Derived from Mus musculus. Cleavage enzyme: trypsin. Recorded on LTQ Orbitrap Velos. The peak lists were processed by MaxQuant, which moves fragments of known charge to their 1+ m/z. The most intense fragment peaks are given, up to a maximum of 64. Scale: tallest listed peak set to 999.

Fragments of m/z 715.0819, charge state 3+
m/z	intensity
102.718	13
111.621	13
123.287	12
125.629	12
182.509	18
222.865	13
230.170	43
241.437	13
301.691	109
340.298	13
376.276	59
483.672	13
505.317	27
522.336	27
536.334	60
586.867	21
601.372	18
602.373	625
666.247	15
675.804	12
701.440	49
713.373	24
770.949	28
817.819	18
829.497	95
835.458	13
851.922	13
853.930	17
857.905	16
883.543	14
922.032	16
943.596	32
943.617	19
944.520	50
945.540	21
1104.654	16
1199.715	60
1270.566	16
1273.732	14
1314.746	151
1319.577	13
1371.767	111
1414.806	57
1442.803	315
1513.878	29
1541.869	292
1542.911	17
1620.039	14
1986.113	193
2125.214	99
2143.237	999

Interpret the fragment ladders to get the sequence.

The precursor m/z of 715.0819 at charge 3+ translates to a neutral mass of 2142.224 Da.

y series, read from the C-terminus, starting from water plus a proton (19.018):
y1 376.276: +357.258 = K(+229.16)
y2 505.317: +129.041 = E
y3 602.373: +97.056 = P
y4 701.440: +99.067 = V
y 829.497: +128.057 = tentatively Q, or A + G, order unknown
y 944.520: +115.023 = D
Taking the last y ion from MH+ leaves 1198.71 = a gap of unknown composition

b series | from N-terminus | start H+ (1.007):
b 943.596: +942.589 = a gap of unknown composition
b 1199.715: +256.119 = maybe Q + Q
b 1314.746: +115.031 = D
b 1371.767: +57.021 = G
b 1442.803: +71.036 = A
b 1541.869: +99.066 = V
From the last b ion up to MH+ less water: 583.35 = a gap of unknown composition

Reading, N- to C-terminus: [942.589][256.119]DGAVPEK(tmt) (unresolved stretches are given as masses).

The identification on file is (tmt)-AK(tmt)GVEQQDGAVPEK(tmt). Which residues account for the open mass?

- (tmt)-AK(tmt)GVE: calculated 942.590, observed 942.589
- QQ: calculated 256.117, observed 256.119
Total: 2142.225 Da calculated, 2142.224 Da from the precursor.

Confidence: 99%
What each peak is: [(230.170, "cleaved tag"), (301.691, "y3^2+"), (376.276, "y1"), (505.317, "y2"), (536.334, "b6^2+"), (602.373, "y3"), (701.440, "y4"), (829.497, "y6"), (922.032, "y13^2+"), (943.596, "b5"), (944.520, "y7"), (1199.715, "b7"), (1314.746, "b8"), (1371.767, "b9"), (1414.806, "a10"), (1442.803, "b10"), (1513.878, "a11"), (1541.869, "b11"), (2143.237, "precursor")]